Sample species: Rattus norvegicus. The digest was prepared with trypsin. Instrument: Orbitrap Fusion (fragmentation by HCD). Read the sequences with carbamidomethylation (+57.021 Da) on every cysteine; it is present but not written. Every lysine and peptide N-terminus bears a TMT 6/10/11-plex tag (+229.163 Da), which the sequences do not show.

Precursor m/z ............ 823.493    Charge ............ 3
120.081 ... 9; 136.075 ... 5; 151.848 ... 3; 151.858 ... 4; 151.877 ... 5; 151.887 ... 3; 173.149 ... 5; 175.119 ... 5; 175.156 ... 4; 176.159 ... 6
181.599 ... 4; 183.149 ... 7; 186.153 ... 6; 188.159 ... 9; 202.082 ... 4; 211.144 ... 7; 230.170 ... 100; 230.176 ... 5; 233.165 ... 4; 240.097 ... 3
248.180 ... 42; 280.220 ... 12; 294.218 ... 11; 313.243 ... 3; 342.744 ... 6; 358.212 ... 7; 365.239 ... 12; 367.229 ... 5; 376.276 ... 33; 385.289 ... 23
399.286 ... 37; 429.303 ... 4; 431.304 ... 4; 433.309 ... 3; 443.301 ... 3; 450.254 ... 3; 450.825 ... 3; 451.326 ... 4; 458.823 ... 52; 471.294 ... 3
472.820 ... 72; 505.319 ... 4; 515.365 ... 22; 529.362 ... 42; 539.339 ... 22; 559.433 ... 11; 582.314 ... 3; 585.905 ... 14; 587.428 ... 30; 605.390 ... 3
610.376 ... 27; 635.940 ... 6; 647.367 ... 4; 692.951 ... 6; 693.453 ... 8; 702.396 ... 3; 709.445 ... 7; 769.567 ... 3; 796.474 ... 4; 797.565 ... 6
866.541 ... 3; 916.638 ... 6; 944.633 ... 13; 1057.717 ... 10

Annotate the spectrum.
y1 = 376.276, y2 = 539.339, y3 = 610.376, y4 = 709.445, y5 = 796.474, b1 = 587.428, b1^2+ = 294.218, b2^2+ = 342.744, b3 = 797.565, b3^2+ = 399.286, b4 = 944.633, b4^2+ = 472.820, b5 = 1057.717, b5^2+ = 529.362, b6^2+ = 585.905, b8^2+ = 692.951, a1 = 559.433, a3 = 769.567, a4 = 916.638, int. PL-28 = 183.149, int. SN = 202.082, int. PL = 211.144, int. PLF = 358.212, int. PLFI = 471.294, imm. F = 120.081, imm. Y = 136.075, cleaved tag = 230.170, b8^2+ 13C = 693.453

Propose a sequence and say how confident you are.
KPLFIIVDSSNSVAYK (firm, 99%)

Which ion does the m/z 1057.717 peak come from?
You are looking at b5 at m/z 1057.717, which corresponds to the first 5 residues (KPLFI), charge 1+.

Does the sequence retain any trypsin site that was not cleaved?
None.

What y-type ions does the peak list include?
y1, y2, y3, y4 and y5.